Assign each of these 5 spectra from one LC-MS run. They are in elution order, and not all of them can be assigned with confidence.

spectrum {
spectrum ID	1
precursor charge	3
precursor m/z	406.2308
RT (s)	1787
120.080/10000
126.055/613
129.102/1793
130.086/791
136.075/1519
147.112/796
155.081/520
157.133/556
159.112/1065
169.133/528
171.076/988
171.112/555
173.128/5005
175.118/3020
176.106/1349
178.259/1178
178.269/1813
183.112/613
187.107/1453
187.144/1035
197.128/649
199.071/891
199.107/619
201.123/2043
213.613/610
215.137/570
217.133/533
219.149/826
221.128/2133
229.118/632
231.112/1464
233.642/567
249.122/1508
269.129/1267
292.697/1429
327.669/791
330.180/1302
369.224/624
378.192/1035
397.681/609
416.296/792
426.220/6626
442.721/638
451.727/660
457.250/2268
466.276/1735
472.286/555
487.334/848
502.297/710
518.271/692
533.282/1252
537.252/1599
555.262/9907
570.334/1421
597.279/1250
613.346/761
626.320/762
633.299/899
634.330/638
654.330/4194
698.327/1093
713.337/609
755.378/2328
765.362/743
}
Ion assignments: 120.08 is imm(F), 175.12 is y1, 187.11 is a2, 292.70 is y5^2+, 633.30 is b5, 487.33 is y4, 416.30 is y3, 518.27 is b4
Possible identities:
1. DVFRDPALKR 80%
2. something unlisted 20%
Neutral mass: 1215.671 Da
Another precursor seems to contribute: ESVFTVEGGHR [z=3] - 426.22 is y4, 555.26 is y5, 654.33 is y6, 755.38 is y7

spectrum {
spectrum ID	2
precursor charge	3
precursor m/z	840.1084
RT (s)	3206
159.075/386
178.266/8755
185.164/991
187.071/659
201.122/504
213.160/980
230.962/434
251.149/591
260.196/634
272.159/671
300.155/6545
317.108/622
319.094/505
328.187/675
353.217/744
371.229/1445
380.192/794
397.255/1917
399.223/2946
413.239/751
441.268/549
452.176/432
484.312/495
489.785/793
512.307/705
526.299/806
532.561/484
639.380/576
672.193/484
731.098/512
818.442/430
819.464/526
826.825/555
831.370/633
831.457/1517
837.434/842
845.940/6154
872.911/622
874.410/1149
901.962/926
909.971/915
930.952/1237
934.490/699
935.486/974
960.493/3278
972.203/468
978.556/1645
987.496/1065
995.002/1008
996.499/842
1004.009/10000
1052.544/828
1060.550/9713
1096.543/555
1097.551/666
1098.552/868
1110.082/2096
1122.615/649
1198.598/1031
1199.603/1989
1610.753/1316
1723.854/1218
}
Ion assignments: 1004.01 is y18^2+, 1060.55 is y19^2+, 300.16 is b3, 845.94 is y15^2+, 960.49 is y17^2+, 399.22 is b4, 1110.08 is y20^2+, 397.26 is y3, 978.56 is y8, 371.23 is a4, 995.00 is y18-H2O^2+, 185.16 is int. LV-CO, 213.16 is int. LV, 909.97 is y16^2+, 837.43 is y15-NH3^2+, 526.30 is y4, 380.19 is int. LEH, 489.79 is y8^2+, 512.31 is b5, 328.19 is int. DLV, 272.16 is a3, 187.07 is b2, 1122.62 is y10, 260.20 is y2, 251.15 is int. HL, 639.38 is y5, 441.27 is int. DLVL, 201.12 is int. LS, 484.31 is a5, 159.08 is a2
Possible identities:
1. ADLVLSTQPGREEGSPLELEHLK 99%
Neutral mass: 2517.303 Da | Residues the ladder does not order: A1-D2, P9-E13, G14-S15, P16-E18, L22-K23

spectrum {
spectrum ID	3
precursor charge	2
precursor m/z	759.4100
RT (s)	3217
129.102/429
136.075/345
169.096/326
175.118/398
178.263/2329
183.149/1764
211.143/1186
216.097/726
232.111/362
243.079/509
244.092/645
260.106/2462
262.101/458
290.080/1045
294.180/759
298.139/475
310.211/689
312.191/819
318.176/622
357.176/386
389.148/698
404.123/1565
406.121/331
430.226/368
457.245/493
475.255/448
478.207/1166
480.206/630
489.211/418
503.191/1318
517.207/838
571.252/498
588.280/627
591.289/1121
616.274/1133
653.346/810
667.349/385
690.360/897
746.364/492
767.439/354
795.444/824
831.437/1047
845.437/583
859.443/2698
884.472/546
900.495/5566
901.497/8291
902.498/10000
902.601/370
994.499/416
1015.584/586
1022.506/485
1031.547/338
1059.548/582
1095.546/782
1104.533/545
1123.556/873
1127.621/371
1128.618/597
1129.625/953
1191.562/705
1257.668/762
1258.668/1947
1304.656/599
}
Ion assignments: 859.44 is y8, 1123.56 is y10, 795.44 is y8-CH4SO, 1059.55 is y10-CH4SO, 1022.51 is y9, 175.12 is y1, 667.35 is y12^2+, 430.23 is y8^2+, 136.08 is imm(Y)
Possible identities:
1. LAPITYPQGLAM[+15.9949]AR 90%
Neutral mass: 1516.805 Da | Residues the ladder does not order: L1-A2, P3-I4, P7-A13
Another precursor seems to contribute: SQLSC[+57.0215]VVVDDIER [z=2] - 216.10 is b2, 746.36 is y6, 845.44 is y7, 1104.53 is y9, 1191.56 is y10, 1304.66 is y11

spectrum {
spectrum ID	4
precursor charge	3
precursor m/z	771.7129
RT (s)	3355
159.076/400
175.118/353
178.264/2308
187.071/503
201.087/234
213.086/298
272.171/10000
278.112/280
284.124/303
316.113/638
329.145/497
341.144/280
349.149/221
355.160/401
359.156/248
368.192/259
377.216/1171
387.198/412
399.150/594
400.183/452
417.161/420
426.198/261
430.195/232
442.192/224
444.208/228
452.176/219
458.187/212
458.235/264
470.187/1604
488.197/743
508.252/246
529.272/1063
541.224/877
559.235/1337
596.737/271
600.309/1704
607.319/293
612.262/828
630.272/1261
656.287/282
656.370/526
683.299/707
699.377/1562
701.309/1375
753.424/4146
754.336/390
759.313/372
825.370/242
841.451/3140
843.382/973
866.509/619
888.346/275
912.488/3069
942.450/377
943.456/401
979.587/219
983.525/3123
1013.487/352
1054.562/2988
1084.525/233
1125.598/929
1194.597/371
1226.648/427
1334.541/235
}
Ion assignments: 753.42 is y7, 377.22 is y7^2+, 866.51 is y8, 656.37 is y6, 759.31 is b7, 888.35 is b8, 1334.54 is b12, 979.59 is y9
Possible identities:
1. AAC[+57.0215]QEAQEFGNQLIPPNAQVK 90%
Neutral mass: 2312.117 Da | Residues the ladder does not order: A1-Q7, F9-Q12, P16-K21

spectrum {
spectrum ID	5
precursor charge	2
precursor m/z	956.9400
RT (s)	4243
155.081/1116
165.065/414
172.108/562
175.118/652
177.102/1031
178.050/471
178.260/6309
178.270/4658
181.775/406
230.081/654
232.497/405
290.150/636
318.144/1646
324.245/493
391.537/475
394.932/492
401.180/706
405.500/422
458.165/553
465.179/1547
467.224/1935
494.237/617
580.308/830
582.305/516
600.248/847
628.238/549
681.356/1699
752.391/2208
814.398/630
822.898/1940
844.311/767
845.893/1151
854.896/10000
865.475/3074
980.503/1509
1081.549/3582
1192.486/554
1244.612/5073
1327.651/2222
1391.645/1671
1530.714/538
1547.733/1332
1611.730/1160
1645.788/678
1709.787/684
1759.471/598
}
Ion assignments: 854.90 is y14^2+, 1244.61 is y10, 1081.55 is y9, 865.48 is y7, 1327.65 is y11-CH4SO, 752.39 is y6, 822.90 is y14-CH4SO^2+, 467.22 is y3, 681.36 is y5, 1391.65 is y11, 318.14 is int. PGY, 465.18 is int. PGYM[+15.9949], 980.50 is y8, 1547.73 is y13-CH4SO, 1611.73 is y13, 845.89 is y14-H2O^2+, 155.08 is int. PG, 177.10 is a2, 580.31 is y4, 175.12 is y1, 628.24 is int. PGYM[+15.9949]Y
Possible identities:
1. GFPGYM[+15.9949]YTDLATIYER 99%
Neutral mass: 1911.865 Da | Residues the ladder does not order: G1-F2, G4-Y5, Y14-E15

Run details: Experimental condition: organism: Papio (baboon). Digestion enzyme: trypsin. Fragmentation by HCD; spectra measured on Orbitrap Fusion Lumos.